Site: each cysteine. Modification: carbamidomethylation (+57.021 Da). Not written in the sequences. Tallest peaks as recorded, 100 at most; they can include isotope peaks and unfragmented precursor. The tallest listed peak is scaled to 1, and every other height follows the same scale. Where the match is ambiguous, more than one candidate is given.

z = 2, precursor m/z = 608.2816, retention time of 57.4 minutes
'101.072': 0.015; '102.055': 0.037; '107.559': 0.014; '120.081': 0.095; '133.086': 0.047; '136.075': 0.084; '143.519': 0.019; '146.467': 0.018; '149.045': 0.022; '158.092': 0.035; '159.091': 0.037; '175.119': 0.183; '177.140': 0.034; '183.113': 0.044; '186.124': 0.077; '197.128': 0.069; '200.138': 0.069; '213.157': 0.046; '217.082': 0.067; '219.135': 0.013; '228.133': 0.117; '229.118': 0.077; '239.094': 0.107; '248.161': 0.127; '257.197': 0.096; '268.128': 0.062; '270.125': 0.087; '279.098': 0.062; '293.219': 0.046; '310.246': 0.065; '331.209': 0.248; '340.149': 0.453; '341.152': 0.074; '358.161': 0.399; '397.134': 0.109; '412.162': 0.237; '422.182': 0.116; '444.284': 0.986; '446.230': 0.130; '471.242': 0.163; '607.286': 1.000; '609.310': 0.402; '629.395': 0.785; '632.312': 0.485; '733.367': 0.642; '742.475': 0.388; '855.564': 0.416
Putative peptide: [Gln->pyro-Glu]-QWNATWDGVR (firm)
Calculated mass: 1214.5469 Da
Precursor error: +1.5 ppm
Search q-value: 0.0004
Precursor neutral mass: 1214.549 Da
What each peak is:
immonium Q	101.07
y1-NH3	158.09
immonium W	159.09
y1	175.12
a2	270.13
y3	331.21
b3	412.16
y4	446.23
y5	632.31
y6	733.37

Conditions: The sample derives from Chlamydomonas reinhardtii. Sample conditions: material: cells, membrane-enriched pellet; treatment: UV-B; time: 16 h; medium: High Salt Medium. Protein cleavage by trypsin. The instrument was Q Exactive HF.